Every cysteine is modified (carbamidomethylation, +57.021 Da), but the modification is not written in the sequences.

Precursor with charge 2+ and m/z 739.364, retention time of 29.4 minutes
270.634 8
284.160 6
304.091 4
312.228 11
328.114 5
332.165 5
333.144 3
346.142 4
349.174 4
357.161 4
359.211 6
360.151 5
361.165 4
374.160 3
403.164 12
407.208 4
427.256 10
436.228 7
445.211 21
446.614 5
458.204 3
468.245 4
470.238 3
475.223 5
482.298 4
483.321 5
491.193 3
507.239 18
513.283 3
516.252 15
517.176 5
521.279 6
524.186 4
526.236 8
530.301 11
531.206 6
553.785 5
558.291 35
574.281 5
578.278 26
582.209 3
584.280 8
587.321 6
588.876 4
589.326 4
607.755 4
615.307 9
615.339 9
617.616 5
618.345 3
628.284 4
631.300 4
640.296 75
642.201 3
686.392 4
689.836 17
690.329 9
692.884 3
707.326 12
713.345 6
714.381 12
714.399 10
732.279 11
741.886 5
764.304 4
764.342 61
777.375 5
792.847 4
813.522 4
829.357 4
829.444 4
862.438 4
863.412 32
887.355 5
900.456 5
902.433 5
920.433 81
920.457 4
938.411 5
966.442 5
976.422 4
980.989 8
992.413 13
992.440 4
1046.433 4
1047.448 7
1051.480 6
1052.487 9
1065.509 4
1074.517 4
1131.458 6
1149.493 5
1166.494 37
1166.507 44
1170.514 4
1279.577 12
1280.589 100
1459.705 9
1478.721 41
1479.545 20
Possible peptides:
  VVLN(deam)MGVGEATGDSK	secure
Calculated mass: 1476.7130 Da; Share of listed intensity explained: 47%; Cleavages seen: 11 of 14; Protein match: Large ribosomal subunit protein uL5 (rplE, Q57CS0); Precursor neutral mass: 1476.713 Da; Order not shown by the fragments: T11-G12, D13-K15
Peak annotations: b3 = 312.228, y3 = 349.174, y8-NH3^2 = 374.160, int N(deam)MGV = 403.164, b4 = 427.256, y5 = 507.239, y11^2 = 526.236, a5 = 530.301, b5 = 558.291, y6 = 578.278, a6 = 587.321, b6 = 615.307, y13-H2O^2 = 631.300, y13^2 = 640.296, a7 = 686.392, y14^2 = 689.836, y7 = 707.326, b7 = 714.381, y8 = 764.342, y9 = 863.412, b9 = 900.456, y10-H2O = 902.433, y10 = 920.433, y11 = 1051.480, y12-NH3 = 1149.493, y12 = 1166.494, y13 = 1279.577

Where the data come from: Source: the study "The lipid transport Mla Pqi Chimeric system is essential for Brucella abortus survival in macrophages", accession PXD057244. Sample organism: Brucella abortus. Sample conditions: material: cell lysate; extract: Strep-tag affinity pull-down of MpcA (MagStrep XT beads). The protease here was trypsin. Instrument for these spectra: timsTOF Pro.